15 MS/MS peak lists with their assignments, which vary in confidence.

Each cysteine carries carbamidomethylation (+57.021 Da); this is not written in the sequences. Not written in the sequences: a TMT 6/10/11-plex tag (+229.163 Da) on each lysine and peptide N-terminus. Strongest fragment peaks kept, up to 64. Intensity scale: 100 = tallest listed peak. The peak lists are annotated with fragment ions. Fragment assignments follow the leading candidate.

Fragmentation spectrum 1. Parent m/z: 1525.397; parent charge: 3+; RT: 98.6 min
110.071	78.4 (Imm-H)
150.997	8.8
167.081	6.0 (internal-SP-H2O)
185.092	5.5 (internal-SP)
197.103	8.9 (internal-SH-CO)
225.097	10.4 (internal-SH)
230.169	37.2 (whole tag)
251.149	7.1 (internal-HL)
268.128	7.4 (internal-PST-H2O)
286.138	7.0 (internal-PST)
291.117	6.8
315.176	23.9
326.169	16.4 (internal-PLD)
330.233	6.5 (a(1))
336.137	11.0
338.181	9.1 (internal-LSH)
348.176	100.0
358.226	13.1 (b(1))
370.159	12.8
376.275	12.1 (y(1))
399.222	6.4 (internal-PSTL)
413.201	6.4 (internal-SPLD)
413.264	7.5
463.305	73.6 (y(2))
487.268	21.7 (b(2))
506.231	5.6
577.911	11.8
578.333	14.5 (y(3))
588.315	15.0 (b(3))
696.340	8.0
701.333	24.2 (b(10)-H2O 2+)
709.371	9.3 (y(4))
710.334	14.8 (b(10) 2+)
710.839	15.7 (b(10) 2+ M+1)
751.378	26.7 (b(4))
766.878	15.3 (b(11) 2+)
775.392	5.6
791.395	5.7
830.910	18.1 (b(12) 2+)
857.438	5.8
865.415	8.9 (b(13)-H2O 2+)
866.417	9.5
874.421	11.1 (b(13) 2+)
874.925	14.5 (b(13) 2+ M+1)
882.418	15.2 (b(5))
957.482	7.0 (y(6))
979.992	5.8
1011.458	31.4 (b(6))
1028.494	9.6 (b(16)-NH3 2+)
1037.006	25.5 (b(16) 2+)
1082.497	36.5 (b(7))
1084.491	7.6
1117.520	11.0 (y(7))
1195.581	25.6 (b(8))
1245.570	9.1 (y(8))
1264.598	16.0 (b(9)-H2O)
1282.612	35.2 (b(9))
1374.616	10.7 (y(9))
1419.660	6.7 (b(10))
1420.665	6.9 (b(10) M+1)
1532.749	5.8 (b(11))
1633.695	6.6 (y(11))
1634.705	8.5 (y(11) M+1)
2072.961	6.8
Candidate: QETYMEALSHLQSPLDPSTLLEEVCVEQCTFMDSK
Conf.: very strong, 99%
Next best: nothing close
Molecular formula: C191[13C]8H315N45[15N]2O67S4
Cleavages seen: 23 of 34
Neutral mass: 4573.169 Da
Stretches of unproven order: P14-D16, P17-V24, C25-V26, T30-F31

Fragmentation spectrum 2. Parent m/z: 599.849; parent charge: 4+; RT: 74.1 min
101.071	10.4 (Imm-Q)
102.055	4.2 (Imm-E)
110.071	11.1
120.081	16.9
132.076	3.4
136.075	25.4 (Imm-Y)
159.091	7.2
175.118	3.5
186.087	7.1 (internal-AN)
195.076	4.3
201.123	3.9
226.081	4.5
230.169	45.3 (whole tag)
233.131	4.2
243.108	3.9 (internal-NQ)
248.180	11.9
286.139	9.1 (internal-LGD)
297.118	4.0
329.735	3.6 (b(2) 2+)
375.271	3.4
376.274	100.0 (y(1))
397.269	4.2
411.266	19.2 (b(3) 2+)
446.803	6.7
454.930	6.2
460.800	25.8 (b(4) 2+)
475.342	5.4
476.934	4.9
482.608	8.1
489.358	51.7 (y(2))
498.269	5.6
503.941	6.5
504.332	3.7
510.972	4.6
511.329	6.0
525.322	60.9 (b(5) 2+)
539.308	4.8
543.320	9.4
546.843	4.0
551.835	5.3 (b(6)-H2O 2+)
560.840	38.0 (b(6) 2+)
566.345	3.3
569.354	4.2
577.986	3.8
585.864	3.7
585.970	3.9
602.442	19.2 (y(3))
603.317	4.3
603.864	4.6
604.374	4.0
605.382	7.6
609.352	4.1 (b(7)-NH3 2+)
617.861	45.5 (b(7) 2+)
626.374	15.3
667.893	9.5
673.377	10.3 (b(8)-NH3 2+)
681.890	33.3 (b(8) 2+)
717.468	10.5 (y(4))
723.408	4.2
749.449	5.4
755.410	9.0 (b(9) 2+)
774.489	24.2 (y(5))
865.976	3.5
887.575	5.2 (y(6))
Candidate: KAYVEANQM[Oxidation]LGDLIK
Conf.: very strong, 99%
Next best: nothing close
Molecular formula: C99[13C]12H185N22[15N]3O30S
Cleavages seen: 13 of 14
Neutral mass: 2395.367 Da
Stretches of unproven order: K1-A2

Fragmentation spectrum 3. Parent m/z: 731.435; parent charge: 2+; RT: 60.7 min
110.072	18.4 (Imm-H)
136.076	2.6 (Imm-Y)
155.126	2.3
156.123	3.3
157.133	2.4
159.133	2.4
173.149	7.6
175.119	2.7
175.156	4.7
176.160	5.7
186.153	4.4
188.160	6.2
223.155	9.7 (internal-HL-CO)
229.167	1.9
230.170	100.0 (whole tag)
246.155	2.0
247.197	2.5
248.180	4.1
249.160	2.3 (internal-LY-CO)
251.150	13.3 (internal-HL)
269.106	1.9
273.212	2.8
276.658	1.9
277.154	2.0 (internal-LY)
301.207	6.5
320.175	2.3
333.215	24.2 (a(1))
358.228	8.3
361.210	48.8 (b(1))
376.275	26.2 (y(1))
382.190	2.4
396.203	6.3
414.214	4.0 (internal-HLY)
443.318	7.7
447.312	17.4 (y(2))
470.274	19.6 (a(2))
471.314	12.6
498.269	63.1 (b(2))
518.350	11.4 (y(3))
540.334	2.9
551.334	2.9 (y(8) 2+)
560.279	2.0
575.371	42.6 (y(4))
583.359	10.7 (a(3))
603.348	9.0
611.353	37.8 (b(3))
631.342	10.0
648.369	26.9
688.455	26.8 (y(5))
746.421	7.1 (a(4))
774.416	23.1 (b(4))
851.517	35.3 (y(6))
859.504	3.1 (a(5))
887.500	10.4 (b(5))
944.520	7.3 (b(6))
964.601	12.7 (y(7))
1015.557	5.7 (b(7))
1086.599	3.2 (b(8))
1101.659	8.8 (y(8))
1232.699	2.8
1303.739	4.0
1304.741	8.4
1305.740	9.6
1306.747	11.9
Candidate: MHLYLGAAK
Conf.: very strong, 99%
Next best: nothing close
Molecular formula: C62[13C]8H114N14[15N]2O15S
Cleavages seen: 8 of 8
Neutral mass: 1460.855 Da
Stretches of unproven order: none

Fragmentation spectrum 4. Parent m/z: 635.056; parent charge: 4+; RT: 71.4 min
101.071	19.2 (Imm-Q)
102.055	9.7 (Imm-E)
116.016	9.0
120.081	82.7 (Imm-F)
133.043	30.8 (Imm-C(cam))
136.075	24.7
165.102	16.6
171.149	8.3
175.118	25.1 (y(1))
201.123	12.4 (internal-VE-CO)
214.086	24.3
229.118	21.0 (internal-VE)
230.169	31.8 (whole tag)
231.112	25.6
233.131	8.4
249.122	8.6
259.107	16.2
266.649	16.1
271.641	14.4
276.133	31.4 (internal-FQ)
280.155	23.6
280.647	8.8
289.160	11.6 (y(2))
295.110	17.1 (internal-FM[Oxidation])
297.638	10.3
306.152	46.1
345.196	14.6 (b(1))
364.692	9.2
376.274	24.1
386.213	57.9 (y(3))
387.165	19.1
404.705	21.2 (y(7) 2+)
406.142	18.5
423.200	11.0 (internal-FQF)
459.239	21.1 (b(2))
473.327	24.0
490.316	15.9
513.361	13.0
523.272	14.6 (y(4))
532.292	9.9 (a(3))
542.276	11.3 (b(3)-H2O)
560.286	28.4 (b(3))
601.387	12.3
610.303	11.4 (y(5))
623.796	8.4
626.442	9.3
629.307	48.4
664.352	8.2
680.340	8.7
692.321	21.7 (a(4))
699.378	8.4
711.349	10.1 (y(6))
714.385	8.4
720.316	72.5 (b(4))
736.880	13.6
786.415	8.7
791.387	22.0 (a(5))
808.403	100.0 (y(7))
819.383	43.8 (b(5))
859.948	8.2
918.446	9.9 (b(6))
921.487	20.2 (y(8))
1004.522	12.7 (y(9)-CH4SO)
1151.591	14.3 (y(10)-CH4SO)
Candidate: DNTCVVEFQFM[Oxidation]LPTSHPNR
Conf.: very strong, 99%
Next best: nothing close
Molecular formula: C107[13C]4H170N29[15N]O34S2
Cleavages seen: 14 of 18
Neutral mass: 2536.195 Da
Stretches of unproven order: E7-M11

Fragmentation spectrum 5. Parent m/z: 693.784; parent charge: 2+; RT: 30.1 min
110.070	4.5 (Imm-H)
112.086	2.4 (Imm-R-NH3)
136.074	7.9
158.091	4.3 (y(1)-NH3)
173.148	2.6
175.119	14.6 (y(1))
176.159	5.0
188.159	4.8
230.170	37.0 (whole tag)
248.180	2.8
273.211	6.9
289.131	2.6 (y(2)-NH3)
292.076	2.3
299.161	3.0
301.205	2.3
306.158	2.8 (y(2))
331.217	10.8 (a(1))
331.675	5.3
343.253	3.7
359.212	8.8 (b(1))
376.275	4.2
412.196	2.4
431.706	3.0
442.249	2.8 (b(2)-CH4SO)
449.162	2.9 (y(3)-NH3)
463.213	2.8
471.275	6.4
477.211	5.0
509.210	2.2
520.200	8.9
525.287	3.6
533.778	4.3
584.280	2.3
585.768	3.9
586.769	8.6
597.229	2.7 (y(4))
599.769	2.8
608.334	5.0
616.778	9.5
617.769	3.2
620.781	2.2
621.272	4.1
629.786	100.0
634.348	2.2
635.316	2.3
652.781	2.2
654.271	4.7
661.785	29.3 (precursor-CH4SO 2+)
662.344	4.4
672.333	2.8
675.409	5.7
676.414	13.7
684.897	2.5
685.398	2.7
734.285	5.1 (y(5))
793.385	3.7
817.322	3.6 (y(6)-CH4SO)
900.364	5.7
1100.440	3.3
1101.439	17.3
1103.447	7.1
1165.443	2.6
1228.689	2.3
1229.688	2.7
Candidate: EM[Oxidation]M[Oxidation]HMCMR
Conf.: strong, 90%
Next best: nothing close
Molecular formula: C50[13C]4H92N15[15N]O16S5
Cleavages seen: 5 of 7
Neutral mass: 1385.553 Da
Stretches of unproven order: M5-C6

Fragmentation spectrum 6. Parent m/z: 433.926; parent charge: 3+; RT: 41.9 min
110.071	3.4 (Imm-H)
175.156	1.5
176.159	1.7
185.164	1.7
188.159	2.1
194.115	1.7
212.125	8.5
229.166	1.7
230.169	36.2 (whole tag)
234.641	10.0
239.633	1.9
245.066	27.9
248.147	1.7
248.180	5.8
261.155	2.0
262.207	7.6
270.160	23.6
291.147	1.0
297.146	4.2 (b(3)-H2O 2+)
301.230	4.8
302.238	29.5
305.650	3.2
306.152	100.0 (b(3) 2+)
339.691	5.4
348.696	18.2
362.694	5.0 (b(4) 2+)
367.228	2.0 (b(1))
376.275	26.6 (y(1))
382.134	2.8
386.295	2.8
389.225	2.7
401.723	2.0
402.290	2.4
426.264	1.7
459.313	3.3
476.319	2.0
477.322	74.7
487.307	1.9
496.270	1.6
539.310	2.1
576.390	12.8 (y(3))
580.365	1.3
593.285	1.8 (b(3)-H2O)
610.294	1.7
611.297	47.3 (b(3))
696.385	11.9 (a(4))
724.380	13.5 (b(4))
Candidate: HDELISK
Conf.: very weak, 30%
Next best: nothing close
Neutral mass: 1298.756 Da

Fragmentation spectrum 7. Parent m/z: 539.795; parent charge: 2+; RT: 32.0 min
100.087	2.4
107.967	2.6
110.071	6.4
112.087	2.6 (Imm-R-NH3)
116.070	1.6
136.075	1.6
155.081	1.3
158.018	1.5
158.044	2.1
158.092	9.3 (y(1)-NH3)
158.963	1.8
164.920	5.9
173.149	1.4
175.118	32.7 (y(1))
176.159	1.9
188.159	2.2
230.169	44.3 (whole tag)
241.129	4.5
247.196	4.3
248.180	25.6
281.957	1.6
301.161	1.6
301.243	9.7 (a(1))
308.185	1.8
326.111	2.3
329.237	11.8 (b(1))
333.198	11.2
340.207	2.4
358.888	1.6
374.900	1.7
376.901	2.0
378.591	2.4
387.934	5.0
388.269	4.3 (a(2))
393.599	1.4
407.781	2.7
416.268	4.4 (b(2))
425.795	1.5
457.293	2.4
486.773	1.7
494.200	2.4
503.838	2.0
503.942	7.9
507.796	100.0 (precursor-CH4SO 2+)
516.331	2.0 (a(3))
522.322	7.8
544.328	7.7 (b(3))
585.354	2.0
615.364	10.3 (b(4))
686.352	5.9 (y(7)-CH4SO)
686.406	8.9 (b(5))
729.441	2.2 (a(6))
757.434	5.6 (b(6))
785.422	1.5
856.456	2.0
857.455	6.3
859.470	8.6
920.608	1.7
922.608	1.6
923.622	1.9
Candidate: VSQAAAM[Oxidation]R
Conf.: strong, 90%
Next best: nothing close
Molecular formula: C41[13C]4H80N13[15N]O14S
Cleavages seen: 7 of 7
Neutral mass: 1077.575 Da
Stretches of unproven order: none

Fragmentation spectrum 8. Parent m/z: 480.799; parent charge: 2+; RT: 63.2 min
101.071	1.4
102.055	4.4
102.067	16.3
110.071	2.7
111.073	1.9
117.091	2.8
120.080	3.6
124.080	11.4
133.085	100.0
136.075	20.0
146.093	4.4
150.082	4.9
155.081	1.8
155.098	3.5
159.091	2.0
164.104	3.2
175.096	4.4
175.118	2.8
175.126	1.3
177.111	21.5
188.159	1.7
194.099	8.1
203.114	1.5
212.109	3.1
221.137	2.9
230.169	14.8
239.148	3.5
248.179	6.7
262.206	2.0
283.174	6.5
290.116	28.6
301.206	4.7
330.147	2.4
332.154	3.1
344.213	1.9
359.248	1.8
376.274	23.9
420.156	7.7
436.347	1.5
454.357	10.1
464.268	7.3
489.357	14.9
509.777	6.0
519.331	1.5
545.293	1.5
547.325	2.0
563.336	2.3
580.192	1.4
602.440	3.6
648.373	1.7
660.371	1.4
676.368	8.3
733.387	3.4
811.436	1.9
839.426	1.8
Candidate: none found
Neutral mass: 959.583 Da

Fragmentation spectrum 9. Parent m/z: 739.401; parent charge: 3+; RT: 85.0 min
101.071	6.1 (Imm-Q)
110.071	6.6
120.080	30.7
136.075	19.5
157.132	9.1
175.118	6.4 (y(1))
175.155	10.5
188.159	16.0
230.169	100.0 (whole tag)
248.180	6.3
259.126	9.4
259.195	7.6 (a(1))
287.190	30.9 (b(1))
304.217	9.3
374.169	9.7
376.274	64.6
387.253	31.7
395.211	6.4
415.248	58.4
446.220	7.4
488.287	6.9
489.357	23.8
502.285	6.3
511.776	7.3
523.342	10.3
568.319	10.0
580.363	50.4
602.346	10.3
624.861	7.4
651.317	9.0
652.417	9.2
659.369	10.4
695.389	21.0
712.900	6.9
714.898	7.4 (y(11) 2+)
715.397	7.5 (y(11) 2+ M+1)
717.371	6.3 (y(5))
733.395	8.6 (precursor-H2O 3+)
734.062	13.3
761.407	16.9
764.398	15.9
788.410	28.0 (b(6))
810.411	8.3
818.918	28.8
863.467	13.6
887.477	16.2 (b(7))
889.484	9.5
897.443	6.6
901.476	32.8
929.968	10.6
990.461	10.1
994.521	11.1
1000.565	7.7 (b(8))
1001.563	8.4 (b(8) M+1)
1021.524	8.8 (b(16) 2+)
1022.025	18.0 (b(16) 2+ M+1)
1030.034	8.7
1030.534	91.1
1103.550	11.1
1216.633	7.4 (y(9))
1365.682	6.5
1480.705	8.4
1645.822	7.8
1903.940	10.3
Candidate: GTGLDDVLETIRVQWER
Conf.: very weak, 15%
Next best: GKEPDETVHSFAQRR picked at isotope +1 (very weak, 10%)
More than one sequence is compatible with the scan.
Neutral mass: 2215.181 Da

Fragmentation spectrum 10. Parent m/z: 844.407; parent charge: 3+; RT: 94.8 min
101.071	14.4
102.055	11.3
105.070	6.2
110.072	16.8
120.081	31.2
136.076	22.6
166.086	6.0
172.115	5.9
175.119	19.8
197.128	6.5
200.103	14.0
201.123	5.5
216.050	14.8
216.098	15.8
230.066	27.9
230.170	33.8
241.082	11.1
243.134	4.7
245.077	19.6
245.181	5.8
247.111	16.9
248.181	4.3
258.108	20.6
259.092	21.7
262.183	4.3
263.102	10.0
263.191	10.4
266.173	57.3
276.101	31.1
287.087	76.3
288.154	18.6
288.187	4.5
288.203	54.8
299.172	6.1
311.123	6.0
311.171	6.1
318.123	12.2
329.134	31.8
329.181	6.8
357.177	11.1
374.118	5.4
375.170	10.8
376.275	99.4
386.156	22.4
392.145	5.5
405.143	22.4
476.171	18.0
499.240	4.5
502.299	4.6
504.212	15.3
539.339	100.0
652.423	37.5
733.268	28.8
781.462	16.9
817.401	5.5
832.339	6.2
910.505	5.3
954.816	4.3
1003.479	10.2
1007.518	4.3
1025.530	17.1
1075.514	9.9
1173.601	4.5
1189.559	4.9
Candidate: not identified
Neutral mass: 2530.199 Da

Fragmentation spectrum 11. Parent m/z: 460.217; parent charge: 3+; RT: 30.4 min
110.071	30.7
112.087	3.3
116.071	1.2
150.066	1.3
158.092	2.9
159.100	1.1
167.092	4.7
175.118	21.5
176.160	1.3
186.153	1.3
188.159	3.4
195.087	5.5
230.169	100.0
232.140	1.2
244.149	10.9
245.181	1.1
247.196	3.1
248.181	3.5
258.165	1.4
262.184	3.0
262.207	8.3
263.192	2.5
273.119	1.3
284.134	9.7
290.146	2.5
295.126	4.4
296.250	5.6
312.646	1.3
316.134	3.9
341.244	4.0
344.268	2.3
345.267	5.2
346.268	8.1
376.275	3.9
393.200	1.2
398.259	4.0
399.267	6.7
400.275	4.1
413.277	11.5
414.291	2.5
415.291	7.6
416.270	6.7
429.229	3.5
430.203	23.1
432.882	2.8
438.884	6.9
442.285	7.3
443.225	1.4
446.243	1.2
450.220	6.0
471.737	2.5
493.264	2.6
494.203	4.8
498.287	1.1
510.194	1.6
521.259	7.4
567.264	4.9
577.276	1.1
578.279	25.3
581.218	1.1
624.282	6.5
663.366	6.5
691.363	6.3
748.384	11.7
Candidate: none found
Neutral mass: 1377.629 Da

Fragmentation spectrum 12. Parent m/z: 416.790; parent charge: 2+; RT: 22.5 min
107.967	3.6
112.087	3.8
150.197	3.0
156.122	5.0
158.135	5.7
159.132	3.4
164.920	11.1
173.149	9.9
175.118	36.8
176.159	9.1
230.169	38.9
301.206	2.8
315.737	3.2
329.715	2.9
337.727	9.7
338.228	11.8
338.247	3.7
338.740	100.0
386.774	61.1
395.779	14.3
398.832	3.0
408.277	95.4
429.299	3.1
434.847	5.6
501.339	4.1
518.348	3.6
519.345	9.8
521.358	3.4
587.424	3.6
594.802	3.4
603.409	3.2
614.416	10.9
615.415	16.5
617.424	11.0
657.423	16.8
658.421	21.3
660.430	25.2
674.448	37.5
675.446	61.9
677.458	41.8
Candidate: not identified
Neutral mass: 831.565 Da

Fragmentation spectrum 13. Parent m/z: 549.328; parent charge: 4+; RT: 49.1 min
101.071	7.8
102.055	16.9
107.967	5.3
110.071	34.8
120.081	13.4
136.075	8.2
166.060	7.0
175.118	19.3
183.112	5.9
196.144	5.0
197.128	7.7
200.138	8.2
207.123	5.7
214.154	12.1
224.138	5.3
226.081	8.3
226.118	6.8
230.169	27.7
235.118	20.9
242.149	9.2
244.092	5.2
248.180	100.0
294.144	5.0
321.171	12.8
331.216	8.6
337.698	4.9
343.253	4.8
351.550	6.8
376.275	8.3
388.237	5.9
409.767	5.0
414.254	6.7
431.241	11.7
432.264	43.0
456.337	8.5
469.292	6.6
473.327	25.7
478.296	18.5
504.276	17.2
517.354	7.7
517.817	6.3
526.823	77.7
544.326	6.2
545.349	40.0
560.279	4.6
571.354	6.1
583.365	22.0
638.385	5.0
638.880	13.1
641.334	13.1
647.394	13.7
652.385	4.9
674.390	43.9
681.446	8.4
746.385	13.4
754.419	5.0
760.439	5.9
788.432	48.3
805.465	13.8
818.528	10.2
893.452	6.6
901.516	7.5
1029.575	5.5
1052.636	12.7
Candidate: not identified
Neutral mass: 2193.283 Da

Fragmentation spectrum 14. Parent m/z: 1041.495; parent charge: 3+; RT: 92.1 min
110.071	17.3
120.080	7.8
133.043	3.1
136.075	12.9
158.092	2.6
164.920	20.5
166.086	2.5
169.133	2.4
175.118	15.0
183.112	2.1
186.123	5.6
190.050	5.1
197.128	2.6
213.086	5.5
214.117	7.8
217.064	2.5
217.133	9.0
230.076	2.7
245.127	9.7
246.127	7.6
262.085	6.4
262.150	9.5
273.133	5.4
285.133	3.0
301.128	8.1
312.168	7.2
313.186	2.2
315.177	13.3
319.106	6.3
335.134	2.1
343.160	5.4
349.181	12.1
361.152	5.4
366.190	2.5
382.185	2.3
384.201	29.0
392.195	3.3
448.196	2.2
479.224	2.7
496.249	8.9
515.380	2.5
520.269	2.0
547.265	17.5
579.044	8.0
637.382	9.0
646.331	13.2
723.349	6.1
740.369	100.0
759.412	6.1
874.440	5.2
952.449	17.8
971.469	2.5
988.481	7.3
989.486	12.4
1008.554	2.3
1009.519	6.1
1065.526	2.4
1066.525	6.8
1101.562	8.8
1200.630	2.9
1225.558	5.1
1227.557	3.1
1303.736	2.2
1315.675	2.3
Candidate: no peptide assigned
Neutral mass: 3121.463 Da

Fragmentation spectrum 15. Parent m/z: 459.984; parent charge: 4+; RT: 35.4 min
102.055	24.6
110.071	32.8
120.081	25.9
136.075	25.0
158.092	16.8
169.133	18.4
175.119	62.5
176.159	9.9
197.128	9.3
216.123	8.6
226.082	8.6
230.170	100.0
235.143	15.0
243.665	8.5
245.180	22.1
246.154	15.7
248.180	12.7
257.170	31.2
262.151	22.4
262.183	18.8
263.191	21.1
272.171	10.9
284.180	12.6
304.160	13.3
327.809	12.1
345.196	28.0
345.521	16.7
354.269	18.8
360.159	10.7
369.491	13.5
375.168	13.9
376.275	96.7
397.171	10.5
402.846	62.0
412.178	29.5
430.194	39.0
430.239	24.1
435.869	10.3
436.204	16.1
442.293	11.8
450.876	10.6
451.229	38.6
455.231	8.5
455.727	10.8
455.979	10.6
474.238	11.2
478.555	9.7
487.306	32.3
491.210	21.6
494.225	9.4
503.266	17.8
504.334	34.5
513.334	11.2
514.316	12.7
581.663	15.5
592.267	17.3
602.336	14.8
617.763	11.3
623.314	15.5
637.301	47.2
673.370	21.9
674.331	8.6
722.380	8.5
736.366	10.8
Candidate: unknown
Neutral mass: 1835.907 Da

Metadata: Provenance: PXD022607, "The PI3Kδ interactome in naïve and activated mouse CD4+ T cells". Origin (species): Mus musculus. Experimental condition: material: CD4+ T cell blasts; extract: streptavidin affinity purification; mixed: p110δ-AviTag vs control pull-down, unstimulated vs TCR-stimulated. Enzyme: trypsin. Measured on Q Exactive Plus (HCD).